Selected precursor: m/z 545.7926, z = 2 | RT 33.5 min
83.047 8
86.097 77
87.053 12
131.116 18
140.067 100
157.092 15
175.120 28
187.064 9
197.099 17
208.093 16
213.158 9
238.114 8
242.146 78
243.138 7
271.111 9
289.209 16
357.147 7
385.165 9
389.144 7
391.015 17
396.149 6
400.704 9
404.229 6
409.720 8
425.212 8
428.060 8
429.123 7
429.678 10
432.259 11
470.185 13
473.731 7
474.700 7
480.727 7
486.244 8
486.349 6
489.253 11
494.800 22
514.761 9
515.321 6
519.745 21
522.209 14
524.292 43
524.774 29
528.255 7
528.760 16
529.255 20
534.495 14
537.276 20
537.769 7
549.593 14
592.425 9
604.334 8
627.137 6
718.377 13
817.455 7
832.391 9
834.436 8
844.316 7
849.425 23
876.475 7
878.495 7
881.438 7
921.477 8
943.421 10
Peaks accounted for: 86.097 imm. L/I | 175.120 y1 | 242.146 b2 | 425.212 y7 2+ | 432.259 y4 | 480.727 y8-NH3 2+ | 489.253 y8 2+ | 537.276 precursor-NH3 2+ | 718.377 y6 | 832.391 y7-NH3 | 849.425 y7
Interpretation: LQMK(carb)DVASR
Certainty: fair
Observed mass: 1089.571 Da

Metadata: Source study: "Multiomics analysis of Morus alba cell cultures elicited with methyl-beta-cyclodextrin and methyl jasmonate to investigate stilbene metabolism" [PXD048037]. The biological source of the sample is Morus alba. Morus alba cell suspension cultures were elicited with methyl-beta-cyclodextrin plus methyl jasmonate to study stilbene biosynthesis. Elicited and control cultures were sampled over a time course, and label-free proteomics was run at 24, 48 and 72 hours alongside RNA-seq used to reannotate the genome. The sample: material: suspension culture cells; extract: total protein, phenol extraction, tryptic digest. The peptides come from proteins digested with trypsin. For these measurements the instrument was 6550 iFunnel Q-TOF LC/MS and fragmentation was done by CID.